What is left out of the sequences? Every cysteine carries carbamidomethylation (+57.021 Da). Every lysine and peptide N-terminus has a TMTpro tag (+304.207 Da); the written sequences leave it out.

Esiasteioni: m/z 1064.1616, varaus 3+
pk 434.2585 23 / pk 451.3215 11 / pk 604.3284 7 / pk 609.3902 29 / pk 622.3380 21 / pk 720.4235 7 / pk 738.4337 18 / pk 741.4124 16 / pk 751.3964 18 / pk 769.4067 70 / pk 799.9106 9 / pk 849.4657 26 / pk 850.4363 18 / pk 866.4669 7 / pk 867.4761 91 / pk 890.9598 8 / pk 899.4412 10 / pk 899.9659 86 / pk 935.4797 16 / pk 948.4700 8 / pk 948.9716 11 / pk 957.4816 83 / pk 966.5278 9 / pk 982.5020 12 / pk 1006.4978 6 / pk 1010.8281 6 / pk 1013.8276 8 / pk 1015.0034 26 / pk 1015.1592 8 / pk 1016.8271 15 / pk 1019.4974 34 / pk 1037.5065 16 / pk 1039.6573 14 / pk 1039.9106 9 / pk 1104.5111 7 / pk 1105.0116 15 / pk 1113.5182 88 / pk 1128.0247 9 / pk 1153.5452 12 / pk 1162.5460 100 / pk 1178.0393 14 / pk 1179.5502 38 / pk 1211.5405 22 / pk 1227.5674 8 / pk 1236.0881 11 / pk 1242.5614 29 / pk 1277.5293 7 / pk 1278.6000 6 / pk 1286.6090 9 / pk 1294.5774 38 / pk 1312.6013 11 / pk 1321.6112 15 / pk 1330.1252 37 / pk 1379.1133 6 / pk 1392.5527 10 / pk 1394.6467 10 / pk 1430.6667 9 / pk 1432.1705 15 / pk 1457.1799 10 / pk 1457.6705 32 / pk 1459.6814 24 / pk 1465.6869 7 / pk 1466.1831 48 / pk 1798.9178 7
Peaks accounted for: 434.26 [b1]; 451.32 [y1]; 604.33 [b3-H2O]; 609.39 [y3]; 622.34 [b3]; 720.42 [y4-H2O]; 738.43 [y4]; 741.41 [a4]; 751.40 [b4-H2O]; 769.41 [b4]; 799.91 [y11^2+]; 849.47 [y5-H2O]; 850.44 [y12^2+]; 866.47 [b5]; 867.48 [y5]; 890.96 [y13-H2O^2+]; 899.44 [b13-H3PO4^2+]; 899.97 [y13^2+]; 935.48 [b6-H3PO4]; 948.47 [y14-H2O^2+]; 948.97 [y14-NH3^2+]; 957.48 [y14^2+]; 982.50 [y6]; 1015.00 [y15^2+]; 1113.52 [b17-H3PO4^2+]; 1162.55 [y18-H3PO4^2+]; 1178.04 [b18-H3PO4^2+]; 1179.55 [b8-H3PO4]; 1211.54 [y18^2+]; 1236.09 [y19-H3PO4^2+]; 1242.56 [b19-H3PO4^2+]; 1277.53 [b8]; 1286.61 [y20-H3PO4^2+]; 1294.58 [b9-H3PO4]; 1330.13 [y21-H3PO4^2+]; 1379.11 [y21^2+]; 1392.55 [b9]; 1798.92 [y13]
Likeliest peptide: ESTFPS[Phospho]EDDVTFRQNADEEGTK
Estimated confidence: 99%
Calculated monoisotopic mass: 3189.4636 Da | Error: -0.2 ppm | Share of listed intensity explained: 74% | Backbone bonds with an ion: 14 of 21 | Source protein: EF-hand calcium-binding domain-containing protein, putative (PF3D7_1025000, Q8IJF4) | Residues: 247-268

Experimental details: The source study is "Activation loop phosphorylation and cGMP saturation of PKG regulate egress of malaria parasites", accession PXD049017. Sample: Plasmodium falciparum 3D7. The enzyme used for digestion was trypsin. MS/MS on Orbitrap Eclipse, fragmentation by CID.